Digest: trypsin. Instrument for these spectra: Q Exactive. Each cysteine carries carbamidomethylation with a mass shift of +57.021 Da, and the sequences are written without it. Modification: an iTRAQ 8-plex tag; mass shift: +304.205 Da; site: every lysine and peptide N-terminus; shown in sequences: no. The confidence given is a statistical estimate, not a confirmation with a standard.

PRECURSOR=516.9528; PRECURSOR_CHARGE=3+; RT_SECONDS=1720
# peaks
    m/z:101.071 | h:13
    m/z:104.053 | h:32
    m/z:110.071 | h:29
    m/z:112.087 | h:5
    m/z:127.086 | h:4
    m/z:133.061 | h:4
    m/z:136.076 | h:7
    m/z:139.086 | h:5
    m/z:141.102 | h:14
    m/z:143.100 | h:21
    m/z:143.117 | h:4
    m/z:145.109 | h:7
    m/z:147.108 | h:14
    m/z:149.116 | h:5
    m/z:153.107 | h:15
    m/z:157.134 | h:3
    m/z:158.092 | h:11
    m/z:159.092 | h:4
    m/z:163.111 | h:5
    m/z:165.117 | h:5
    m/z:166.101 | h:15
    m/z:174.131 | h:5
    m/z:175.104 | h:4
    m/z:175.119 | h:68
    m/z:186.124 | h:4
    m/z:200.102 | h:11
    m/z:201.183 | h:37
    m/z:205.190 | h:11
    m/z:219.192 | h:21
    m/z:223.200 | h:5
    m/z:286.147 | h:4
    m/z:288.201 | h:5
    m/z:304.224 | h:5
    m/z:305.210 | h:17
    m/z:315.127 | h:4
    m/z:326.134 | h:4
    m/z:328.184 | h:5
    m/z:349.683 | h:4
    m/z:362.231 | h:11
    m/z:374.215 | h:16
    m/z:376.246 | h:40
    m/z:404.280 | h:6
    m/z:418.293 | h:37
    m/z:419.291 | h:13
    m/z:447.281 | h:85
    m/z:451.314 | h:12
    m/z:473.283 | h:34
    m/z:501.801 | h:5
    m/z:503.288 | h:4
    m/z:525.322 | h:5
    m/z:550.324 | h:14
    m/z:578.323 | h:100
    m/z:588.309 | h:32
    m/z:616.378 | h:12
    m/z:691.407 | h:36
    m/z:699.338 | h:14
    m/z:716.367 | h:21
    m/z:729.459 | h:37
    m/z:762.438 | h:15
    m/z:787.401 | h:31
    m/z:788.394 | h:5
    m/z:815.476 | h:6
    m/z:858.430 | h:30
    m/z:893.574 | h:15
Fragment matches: {"y1": 175.12, "y3": 374.22, "y4": 473.28, "y5": 588.31, "y6": 716.37, "y7": 787.40, "y8": 858.43, "b1": 376.25, "b2": 447.28, "b3": 578.32, "b4": 691.41, "b5": 762.44, "y1-NH3": 158.09, "y2-NH3": 286.15, "y6-NH3": 699.34, "y6-H2O²⁺": 349.68, "b6-H2O": 815.48, "a2": 419.29, "a3": 550.32, "int AQ": 200.10, "int AQD": 315.13, "imm Q": 101.07, "imm M": 104.05, "imm R-NH3": 112.09, "tag ion": 305.21}
Best candidate: AAMLAAQDVAQR (very strong)
Chemical formula: C58[13C]7H113N20[15N]O20S
Error: -2.0 ppm
Share of listed intensity explained: 61%
Backbone bonds with an ion: 10 of 11
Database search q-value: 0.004
Measured neutral mass: 1547.837 Da
Order not fixed by the main ion series: A10-Q11